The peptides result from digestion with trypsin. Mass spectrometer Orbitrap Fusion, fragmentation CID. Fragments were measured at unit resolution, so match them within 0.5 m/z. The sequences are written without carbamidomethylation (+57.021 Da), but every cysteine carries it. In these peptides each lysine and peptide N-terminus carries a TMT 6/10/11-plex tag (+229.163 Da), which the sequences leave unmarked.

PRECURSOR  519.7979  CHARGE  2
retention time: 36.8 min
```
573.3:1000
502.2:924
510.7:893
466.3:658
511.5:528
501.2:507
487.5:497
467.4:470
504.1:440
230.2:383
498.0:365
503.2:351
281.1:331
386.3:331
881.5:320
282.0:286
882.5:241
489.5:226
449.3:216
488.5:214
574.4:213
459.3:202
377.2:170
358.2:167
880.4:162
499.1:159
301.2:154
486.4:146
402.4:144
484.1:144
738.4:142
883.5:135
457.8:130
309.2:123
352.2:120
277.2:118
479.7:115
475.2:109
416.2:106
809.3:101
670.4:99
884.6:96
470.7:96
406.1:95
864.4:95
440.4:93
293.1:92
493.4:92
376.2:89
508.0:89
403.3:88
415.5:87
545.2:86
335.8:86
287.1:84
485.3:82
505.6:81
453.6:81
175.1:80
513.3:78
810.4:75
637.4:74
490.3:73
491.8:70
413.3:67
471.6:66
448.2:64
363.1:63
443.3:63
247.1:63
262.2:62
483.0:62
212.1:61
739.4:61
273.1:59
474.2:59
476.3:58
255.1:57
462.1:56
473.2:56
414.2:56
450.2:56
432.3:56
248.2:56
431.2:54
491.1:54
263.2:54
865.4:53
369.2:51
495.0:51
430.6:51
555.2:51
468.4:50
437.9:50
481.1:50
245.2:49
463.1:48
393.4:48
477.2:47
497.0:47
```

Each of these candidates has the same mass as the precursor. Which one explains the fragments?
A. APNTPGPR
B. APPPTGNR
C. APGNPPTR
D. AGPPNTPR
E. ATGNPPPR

E: ATGNPPPR.

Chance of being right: 98%
Assigned peaks:
mz,ion
175.1,y1
255.1,y2-17
301.2,b1
352.2,y3-17
369.2,y3
402.4,b2
431.2,a3
449.3,y4-17
450.2,y4-17 isotope
459.3,b3
466.3,y4
510.7,prec-18^2
573.3,b4
574.4,b4 isotope
637.4,y6
670.4,b5
738.4,y7
739.4,y7 isotope
864.4,b7
865.4,b7 isotope